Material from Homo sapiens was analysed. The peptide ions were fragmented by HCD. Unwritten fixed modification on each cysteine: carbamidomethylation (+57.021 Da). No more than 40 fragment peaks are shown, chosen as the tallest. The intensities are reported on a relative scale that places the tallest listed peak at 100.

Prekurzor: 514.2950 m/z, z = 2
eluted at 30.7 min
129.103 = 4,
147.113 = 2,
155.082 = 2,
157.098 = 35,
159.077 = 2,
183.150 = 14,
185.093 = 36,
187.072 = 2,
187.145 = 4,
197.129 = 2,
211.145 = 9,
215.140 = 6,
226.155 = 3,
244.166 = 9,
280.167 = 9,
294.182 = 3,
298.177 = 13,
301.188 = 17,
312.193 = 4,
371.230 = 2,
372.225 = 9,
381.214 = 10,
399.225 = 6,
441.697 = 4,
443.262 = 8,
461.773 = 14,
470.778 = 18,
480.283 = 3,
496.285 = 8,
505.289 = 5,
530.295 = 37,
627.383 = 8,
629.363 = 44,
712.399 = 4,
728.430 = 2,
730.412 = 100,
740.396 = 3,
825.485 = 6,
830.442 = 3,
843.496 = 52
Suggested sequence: SPLTVSAAGPK
Confidence in the match: 0.99
Other candidates: nothing close
Theoretical neutral mass: 1026.5710 Da | Mass error: +4.4 ppm | Intensity explained: 94% | Backbone bonds with an ion: 10 of 10 | Protein: Lysine-specific demethylase 9 (RSBN1, Q5VWQ0) | Location: 174-184 | Protein's organism: Homo sapiens | Precursor neutral mass: 1026.575 Da
Assigned peaks:
- y1-H2O, 129.103
- y1, 147.113
- internal-GP, 155.082
- a2, 157.098
- internal-SA, 159.077
- internal-PL-CO, 183.150
- b2, 185.093
- internal-LT-CO, 187.145
- internal-LT-H2O, 197.129
- internal-PL, 211.145
- internal-LT, 215.140
- y2-H2O, 226.155
- y2, 244.166
- b3-H2O, 280.167
- internal-PLT-H2O, 294.182
- b3, 298.177
- y3, 301.188
- internal-PLT, 312.193
- a4, 371.230
- y4, 372.225
- b4-H2O, 381.214
- b4, 399.225
- y5, 443.262
- y10-H2O++, 461.773
- y10++, 470.778
- b5-H2O, 480.283
- p-H2O++, 505.289
- y6, 530.295
- y7, 629.363
- y8-H2O, 712.399
- y8, 730.412
- y9-H2O, 825.485
- y9, 843.496